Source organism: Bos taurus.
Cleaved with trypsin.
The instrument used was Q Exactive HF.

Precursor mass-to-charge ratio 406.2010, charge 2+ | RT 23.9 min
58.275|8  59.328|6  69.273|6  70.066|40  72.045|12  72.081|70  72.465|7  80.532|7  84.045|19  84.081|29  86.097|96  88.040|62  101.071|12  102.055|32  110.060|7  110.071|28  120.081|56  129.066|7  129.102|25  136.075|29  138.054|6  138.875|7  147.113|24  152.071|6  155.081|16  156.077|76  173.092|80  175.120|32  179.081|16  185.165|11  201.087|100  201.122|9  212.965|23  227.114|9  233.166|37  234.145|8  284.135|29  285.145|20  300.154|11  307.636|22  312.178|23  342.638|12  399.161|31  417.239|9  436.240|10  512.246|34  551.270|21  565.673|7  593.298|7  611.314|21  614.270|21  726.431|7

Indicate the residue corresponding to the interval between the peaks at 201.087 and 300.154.
A residue mass of 99.068, that of valine (V), matches the observed gap of 99.067.

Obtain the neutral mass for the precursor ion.
A neutral mass of 810.387 Da follows from (m/z − 1.00728) × 2.

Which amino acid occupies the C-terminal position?
Residue: histidine (H).

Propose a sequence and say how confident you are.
{"AEVLDGAH": "confident, 99%"}

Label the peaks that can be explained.
156.08 y1, 227.11 y2, 284.14 y3, 399.16 y4, 512.25 y5, 611.31 y6, 201.09 b2, 300.15 b3, 593.30 y6-H2O, 173.09 a2, 101.07 GA-CO internal, 129.07 GA internal, 72.08 imm V, 84.05 imm E-H2O, 86.10 imm L/I, 88.04 imm D, 102.06 imm E, 110.07 imm H

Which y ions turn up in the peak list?
y1, y2, y3, y4, y5 and y6.